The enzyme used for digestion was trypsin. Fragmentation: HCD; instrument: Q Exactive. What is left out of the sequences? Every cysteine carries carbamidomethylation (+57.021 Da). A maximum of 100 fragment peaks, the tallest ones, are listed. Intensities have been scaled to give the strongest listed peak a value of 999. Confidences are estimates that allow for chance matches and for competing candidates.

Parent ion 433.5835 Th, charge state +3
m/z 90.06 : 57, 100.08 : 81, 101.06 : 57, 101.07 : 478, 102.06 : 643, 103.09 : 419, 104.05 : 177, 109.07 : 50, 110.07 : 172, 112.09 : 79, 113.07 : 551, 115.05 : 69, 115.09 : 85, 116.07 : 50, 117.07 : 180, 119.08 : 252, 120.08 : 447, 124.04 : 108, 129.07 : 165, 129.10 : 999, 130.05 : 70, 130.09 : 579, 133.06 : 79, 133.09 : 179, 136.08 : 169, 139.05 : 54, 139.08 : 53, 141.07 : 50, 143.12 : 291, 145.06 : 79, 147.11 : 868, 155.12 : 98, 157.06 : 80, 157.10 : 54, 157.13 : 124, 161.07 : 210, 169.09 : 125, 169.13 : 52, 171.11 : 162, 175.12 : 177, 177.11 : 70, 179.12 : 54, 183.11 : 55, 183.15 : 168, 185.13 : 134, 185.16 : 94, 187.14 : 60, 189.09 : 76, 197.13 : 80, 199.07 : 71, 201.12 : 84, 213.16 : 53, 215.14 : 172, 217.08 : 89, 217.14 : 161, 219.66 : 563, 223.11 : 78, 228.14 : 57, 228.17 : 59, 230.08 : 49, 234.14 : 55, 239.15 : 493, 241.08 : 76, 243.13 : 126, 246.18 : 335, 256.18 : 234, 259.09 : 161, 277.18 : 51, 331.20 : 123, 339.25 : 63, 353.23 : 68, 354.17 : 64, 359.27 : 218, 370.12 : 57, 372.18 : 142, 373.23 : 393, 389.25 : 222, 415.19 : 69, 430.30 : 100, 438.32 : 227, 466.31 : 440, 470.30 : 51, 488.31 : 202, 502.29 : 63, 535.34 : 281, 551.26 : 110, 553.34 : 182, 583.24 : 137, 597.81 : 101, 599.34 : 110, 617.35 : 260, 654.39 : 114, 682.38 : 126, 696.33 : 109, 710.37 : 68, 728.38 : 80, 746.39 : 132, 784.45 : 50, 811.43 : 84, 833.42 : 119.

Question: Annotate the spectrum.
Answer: y1 147.11, y2 246.18, y3 359.27, y4 488.31, y5 617.35, y6 746.39, y7 833.42, b2 256.18, b3 353.23, b4 466.31, b5 553.34, b5^2 277.18, b6 682.38, b7 811.43, y1-H2O 129.10, y1-NH3 130.09, y2-H2O 228.17, y4-H2O 470.30, y5-H2O 599.34, y6-H2O 728.38, b2-NH3 239.15, b2-NH3^2 120.08, b5-H2O 535.34, a4 438.32, int EEL-H2O 354.17, int EEL 372.18, E immonium 102.06, R-NH3 immonium 112.09

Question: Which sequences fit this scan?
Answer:
* VRPLSEEELVK	99%